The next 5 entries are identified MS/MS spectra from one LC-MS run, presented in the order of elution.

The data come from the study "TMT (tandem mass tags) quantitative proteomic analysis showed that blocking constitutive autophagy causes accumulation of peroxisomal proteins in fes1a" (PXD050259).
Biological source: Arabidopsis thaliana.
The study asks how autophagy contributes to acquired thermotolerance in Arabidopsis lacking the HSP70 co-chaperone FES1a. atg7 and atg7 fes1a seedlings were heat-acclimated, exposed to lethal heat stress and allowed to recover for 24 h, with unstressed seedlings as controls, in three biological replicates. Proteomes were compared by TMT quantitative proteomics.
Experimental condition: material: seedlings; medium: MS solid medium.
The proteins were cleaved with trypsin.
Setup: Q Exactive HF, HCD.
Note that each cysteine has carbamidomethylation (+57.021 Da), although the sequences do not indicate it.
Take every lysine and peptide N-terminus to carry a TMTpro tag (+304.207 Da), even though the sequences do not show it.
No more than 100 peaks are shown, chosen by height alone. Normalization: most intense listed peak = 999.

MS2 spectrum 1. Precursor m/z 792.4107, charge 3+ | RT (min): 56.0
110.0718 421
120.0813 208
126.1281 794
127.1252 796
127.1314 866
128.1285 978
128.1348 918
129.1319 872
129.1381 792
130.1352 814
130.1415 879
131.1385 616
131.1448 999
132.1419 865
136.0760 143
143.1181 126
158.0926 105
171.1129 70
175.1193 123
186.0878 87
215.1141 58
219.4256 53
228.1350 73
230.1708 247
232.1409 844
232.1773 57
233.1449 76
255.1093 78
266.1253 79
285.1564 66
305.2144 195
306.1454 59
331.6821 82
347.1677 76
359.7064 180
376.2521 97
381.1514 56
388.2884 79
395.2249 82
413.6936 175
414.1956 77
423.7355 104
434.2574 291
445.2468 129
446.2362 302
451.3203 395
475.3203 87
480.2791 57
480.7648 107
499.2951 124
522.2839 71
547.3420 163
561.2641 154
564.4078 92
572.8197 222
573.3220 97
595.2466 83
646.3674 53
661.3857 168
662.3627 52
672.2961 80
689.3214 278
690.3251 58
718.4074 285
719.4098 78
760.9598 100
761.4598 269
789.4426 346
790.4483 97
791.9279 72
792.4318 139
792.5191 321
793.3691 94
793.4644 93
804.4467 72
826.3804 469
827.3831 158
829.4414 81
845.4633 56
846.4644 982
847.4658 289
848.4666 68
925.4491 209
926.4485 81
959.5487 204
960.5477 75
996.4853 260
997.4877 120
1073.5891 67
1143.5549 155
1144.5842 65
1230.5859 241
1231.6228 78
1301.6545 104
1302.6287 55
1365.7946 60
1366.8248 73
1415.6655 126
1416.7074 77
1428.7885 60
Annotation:
131.1448 → reporter
846.4644 → b6
128.1285 → reporter
128.1348 → reporter
130.1415 → reporter
129.1319 → reporter
127.1314 → reporter
132.1419 → reporter
232.1409 → y2
130.1352 → reporter
127.1252 → reporter
126.1281 → reporter
129.1381 → reporter
131.1385 → reporter
826.3804 → y7
110.0718 → imm. H
789.4426 → b5
446.2362 → y4
434.2574 → b1
847.4658 → b6 iso1
718.4074 → b4
689.3214 → y6
996.4853 → y9
1230.5859 → y11
925.4491 → y8
120.0813 → imm. F
959.5487 → b7
305.2144 → tag ion
413.6936 → y7^2
661.3857 → b3
547.3420 → b2
827.3831 → y7 iso1
1143.5549 → y10
561.2641 → y5
143.1181 → internal GI-CO
1415.6655 → y13
175.1193 → y1
997.4877 → y9 iso1
158.0926 → y1-NH3
790.4483 → b5 iso1
186.0878 → internal NA
926.4485 → y8 iso1
829.4414 → b6-NH3
672.2961 → y6-NH3
266.1253 → internal HQ
719.4098 → b4 iso1
414.1956 → y7^2 iso1
233.1449 → y2 iso1
347.1677 → y3
960.5477 → b7 iso1
228.1350 → internal IN
171.1129 → internal GI
848.4666 → b6 iso2
1073.5891 → b8
285.1564 → internal ING
306.1454 → internal ASF
215.1141 → y2-NH3
690.3251 → y6 iso1
381.1514 → internal HQD
Plausible peptides:
1. EINGAGINASFAVHQDVDGR isolated at M+1 (firm)
Bond coverage: 19 of 19; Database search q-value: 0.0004; Neutral mass: 2374.210 Da (M+1 peak)

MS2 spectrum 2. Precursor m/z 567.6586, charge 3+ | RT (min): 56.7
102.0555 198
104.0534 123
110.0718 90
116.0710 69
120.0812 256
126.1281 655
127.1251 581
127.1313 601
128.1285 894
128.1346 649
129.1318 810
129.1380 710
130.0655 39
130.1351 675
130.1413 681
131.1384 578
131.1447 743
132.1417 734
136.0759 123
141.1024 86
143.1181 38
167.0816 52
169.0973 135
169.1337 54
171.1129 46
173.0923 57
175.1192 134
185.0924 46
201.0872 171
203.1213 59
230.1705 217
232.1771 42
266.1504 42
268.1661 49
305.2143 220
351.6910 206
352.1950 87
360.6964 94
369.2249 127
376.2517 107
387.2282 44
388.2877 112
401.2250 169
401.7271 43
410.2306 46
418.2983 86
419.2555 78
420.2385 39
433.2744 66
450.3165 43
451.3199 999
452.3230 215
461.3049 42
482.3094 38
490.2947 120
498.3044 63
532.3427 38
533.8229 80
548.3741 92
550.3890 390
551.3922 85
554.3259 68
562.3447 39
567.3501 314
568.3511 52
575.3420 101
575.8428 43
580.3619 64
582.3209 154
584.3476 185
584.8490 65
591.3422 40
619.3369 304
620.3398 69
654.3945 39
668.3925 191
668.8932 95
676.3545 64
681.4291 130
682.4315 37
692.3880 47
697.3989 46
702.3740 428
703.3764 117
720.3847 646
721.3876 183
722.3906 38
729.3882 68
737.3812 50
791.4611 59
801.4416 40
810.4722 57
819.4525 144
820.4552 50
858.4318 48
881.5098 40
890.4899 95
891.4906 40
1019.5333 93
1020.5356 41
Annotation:
451.3199 → y1
128.1285 → reporter
129.1318 → reporter
131.1447 → reporter
132.1417 → reporter
129.1380 → reporter
130.1413 → reporter
130.1351 → reporter
126.1281 → reporter
128.1346 → reporter
720.3847 → b5
127.1313 → reporter
127.1251 → reporter
131.1384 → reporter
702.3740 → b5-H2O
550.3890 → y2
619.3369 → b4
305.2143 → tag ion
452.3230 → y1 iso1
102.0555 → imm. E
721.3876 → b5 iso1
819.4525 → b6
681.4291 → y3
104.0534 → imm. M
490.2947 → b3
703.3764 → b5-H2O iso1
376.2517 → b1
890.4899 → b7
1019.5333 → b8
551.3922 → y2 iso1
620.3398 → b4 iso1
433.2744 → b2
791.4611 → a6
810.4722 → y4
820.4552 → b6 iso1
692.3880 → a5
1020.5356 → b8 iso1
591.3422 → a4
891.4906 → b7 iso1
801.4416 → b6-H2O
881.5098 → y5
722.3906 → b5 iso2
682.4315 → y3 iso1
Plausible peptides:
1. AGGETVAEMVK isolated at M+1 (firm)
Bond coverage: 10 of 10; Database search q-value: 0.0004; Neutral mass: 1699.954 Da (M+1 peak)

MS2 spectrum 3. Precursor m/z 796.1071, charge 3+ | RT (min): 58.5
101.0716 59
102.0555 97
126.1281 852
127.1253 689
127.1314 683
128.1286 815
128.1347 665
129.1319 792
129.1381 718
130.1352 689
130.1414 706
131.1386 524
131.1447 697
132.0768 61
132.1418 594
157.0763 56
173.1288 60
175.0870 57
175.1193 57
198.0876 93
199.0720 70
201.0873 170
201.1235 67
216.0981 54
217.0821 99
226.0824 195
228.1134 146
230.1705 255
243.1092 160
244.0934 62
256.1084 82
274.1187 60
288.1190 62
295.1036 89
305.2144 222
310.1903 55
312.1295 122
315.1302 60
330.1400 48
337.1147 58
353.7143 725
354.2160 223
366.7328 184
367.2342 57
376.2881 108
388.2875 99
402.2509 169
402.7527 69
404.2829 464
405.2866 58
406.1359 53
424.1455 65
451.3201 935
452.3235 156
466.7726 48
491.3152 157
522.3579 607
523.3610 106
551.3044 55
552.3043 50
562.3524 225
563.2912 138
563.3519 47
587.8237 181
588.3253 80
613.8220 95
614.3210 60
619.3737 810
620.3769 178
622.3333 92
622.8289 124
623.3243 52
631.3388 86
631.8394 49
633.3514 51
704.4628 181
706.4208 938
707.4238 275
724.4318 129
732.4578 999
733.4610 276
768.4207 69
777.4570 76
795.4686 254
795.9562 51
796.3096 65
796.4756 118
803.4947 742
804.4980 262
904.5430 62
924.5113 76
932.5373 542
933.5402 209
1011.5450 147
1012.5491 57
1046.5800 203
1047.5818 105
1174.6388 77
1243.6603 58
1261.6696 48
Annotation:
732.4578 → b5
706.4208 → y3-H2O
451.3201 → y1
126.1281 → reporter
128.1286 → reporter
619.3737 → b4
129.1319 → reporter
803.4947 → b6
353.7143 → y3-H2O^2
129.1381 → reporter
130.1414 → reporter
131.1447 → reporter
130.1352 → reporter
127.1253 → reporter
127.1314 → reporter
128.1347 → reporter
132.1418 → reporter
932.5373 → b7
131.1386 → reporter
404.2829 → b1
733.4610 → b5 iso1
707.4238 → y3-H2O iso1
804.4980 → b6 iso1
562.3524 → b3
354.2160 → y3-H2O^2 iso1
305.2144 → tag ion
933.5402 → b7 iso1
1046.5800 → b8
226.0824 → internal EN-H2O
704.4628 → a5
620.3769 → b4 iso1
201.0873 → internal AE
243.1092 → internal NQ
491.3152 → b2
452.3235 → y1 iso1
1011.5450 → y6
724.4318 → y3
312.1295 → internal NQS-H2O
376.2881 → a1
1047.5818 → b8 iso1
217.0821 → internal SE
102.0555 → imm. E
198.0876 → internal QS-H2O
256.1084 → internal WS-H2O
1174.6388 → b9
777.4570 → y4-H2O
924.5113 → y5
199.0720 → internal SE-H2O
201.1235 → internal SL
288.1190 → internal SEA
244.0934 → internal EN
904.5430 → a7
315.1302 → internal AEN
173.1288 → internal SL-CO
274.1187 → internal WS
101.0716 → imm. Q
405.2866 → b1 iso1
1243.6603 → b10-H2O
1012.5491 → y6 iso1
216.0981 → internal QS
330.1400 → internal NQS
1261.6696 → b10
563.3519 → b3 iso1
Plausible peptides:
1. VSAGLAENQSLSEAWSK isolated at M+1 (firm)
Bond coverage: 14 of 16; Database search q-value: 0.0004; Neutral mass: 2385.299 Da (M+1 peak)

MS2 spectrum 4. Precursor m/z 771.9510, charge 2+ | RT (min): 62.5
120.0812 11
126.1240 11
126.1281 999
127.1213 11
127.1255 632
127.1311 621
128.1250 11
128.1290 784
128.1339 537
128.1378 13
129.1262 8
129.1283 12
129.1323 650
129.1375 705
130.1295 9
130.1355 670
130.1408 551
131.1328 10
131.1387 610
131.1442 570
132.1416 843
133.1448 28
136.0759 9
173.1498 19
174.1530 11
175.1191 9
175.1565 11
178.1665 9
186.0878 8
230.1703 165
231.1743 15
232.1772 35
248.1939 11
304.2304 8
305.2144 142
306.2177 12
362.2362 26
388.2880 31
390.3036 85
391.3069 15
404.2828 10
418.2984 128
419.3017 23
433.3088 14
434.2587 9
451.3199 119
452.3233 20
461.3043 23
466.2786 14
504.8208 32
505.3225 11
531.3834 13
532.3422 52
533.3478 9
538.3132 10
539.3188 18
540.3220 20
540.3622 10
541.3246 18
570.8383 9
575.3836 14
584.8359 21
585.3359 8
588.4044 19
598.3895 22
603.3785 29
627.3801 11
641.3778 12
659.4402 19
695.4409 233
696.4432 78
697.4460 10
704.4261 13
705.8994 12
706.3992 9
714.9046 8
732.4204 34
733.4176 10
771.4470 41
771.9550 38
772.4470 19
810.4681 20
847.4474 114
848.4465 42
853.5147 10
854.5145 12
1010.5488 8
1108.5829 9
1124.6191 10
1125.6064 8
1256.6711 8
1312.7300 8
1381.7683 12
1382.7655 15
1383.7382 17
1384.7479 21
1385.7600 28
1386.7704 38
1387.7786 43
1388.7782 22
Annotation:
126.1281 → reporter
132.1416 → reporter
128.1290 → reporter
129.1375 → reporter
130.1355 → reporter
129.1323 → reporter
127.1255 → reporter
127.1311 → reporter
131.1387 → reporter
131.1442 → reporter
130.1408 → reporter
128.1339 → reporter
695.4409 → y3
305.2144 → tag ion
418.2984 → b1
451.3199 → y1
847.4474 → b5
390.3036 → a1
696.4432 → y3 iso1
532.3422 → b2
848.4465 → b5 iso1
771.4470 → precursor^2
771.9550 → precursor^2 iso1
732.4204 → b4
603.3785 → b3
133.1448 → reporter
419.3017 → b1 iso1
598.3895 → y2
810.4681 → y4
452.3233 → y1 iso1
391.3069 → a1 iso1
575.3836 → a3
433.3088 → y1-H2O
128.1378 → reporter
704.4261 → a4
306.2177 → tag ion iso1
129.1283 → reporter
128.1250 → reporter
120.0812 → imm. F
126.1240 → reporter
127.1213 → reporter
733.4176 → b4 iso1
697.4460 → y3 iso2
131.1328 → reporter
130.1295 → reporter
533.3478 → b2 iso1
129.1262 → reporter
1010.5488 → y6
186.0878 → internal NA
Plausible peptides:
1. INAEDPFK isolated at M+1 (firm)
Bond coverage: 7 of 7; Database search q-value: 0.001; Neutral mass: 1541.887 Da (M+1 peak)

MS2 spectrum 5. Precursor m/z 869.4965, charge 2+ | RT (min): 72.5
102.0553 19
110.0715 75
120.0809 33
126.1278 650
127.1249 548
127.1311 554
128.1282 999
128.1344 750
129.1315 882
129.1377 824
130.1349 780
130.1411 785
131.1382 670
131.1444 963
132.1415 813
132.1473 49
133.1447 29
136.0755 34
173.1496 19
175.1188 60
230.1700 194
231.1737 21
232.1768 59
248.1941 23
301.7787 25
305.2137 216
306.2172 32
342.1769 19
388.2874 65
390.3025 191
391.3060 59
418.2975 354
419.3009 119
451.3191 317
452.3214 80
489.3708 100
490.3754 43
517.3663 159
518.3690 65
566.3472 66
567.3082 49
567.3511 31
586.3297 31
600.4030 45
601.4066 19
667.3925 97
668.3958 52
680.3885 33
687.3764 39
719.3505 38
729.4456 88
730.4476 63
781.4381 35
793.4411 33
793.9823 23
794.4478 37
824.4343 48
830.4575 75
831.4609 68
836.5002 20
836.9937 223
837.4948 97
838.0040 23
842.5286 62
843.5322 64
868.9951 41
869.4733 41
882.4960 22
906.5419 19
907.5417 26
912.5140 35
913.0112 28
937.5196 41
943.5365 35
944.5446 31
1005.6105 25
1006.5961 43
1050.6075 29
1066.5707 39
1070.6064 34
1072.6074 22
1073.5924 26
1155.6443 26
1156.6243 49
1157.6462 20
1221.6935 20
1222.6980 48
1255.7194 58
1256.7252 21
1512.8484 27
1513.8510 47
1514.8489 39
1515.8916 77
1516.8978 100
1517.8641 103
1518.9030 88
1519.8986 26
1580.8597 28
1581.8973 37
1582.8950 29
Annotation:
128.1282 → reporter
131.1444 → reporter
129.1315 → reporter
129.1377 → reporter
132.1415 → reporter
130.1411 → reporter
130.1349 → reporter
128.1344 → reporter
131.1382 → reporter
126.1278 → reporter
127.1311 → reporter
127.1249 → reporter
418.2975 → b1
451.3191 → y1
305.2137 → tag ion
390.3025 → a1
517.3663 → b2
419.3009 → b1 iso1
489.3708 → a2
667.3925 → y3
729.4456 → b4-CH4SO
452.3214 → y1 iso1
830.4575 → y4
831.4609 → y4 iso1
566.3472 → y2
518.3690 → b2 iso1
843.5322 → b5-CH4SO iso1
730.4476 → b4-CH4SO iso1
842.5286 → b5-CH4SO
391.3060 → a1 iso1
668.3958 → y3 iso1
132.1473 → reporter
600.4030 → b3-CH4SO
490.3754 → a2 iso1
794.4478 → b4 iso1
943.5365 → y5
136.0755 → imm. Y
793.4411 → b4
306.2172 → tag ion iso1
944.5446 → y5 iso1
567.3511 → y2 iso1
133.1447 → reporter
601.4066 → b3-CH4SO iso1
102.0553 → imm. E
Plausible peptides:
1. IVM[Oxidation]ELYTDK isolated at M+2 (firm)
Bond coverage: 7 of 8; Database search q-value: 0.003; Neutral mass: 1736.978 Da (M+2 peak)